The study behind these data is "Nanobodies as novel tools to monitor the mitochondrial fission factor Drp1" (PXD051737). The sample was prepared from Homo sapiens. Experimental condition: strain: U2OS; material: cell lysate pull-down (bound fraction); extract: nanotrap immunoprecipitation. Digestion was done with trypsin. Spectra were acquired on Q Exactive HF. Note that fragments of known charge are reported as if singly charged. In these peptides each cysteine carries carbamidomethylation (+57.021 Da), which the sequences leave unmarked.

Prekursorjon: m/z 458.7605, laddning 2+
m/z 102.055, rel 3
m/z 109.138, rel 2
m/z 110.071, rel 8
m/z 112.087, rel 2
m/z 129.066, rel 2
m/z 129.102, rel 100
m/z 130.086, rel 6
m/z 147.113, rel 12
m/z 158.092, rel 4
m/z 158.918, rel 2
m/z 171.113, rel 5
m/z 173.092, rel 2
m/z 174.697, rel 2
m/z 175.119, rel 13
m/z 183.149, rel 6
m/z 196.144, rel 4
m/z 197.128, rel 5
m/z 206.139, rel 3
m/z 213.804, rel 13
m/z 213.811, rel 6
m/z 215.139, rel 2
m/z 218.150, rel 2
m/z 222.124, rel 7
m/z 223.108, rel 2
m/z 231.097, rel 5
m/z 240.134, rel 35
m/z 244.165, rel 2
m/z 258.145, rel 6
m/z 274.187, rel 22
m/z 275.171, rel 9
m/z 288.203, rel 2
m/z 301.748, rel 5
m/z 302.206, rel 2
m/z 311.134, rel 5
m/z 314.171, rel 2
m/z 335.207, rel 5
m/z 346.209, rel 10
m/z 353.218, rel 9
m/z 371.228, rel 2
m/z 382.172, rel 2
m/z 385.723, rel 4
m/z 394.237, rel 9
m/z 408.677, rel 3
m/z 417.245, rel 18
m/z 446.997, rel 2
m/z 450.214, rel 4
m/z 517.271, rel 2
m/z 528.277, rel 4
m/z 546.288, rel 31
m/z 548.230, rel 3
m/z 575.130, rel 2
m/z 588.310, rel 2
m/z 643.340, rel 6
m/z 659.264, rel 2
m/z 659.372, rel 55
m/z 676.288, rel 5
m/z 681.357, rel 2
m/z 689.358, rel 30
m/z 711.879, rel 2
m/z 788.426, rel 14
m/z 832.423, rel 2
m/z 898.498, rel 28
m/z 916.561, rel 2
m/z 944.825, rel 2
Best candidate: KEIEEIR, 65% / KELEAAQK, 25%
The fragments do not clearly separate these candidates.
Neutral mass: 915.506 Da
Peaks accounted for for the leading candidate:
m/z 175.119: y1+
m/z 288.203: y2+
m/z 417.245: y3+
m/z 546.288: y4+
m/z 659.372: y5+
m/z 258.145: b2+
m/z 371.228: b3+
m/z 158.092: y1-NH3+
m/z 528.277: y4-H2O+
m/z 240.134: b2-H2O+
m/z 353.218: b3-H2O+
m/z 102.055: E immonium
m/z 112.087: R-NH3 immonium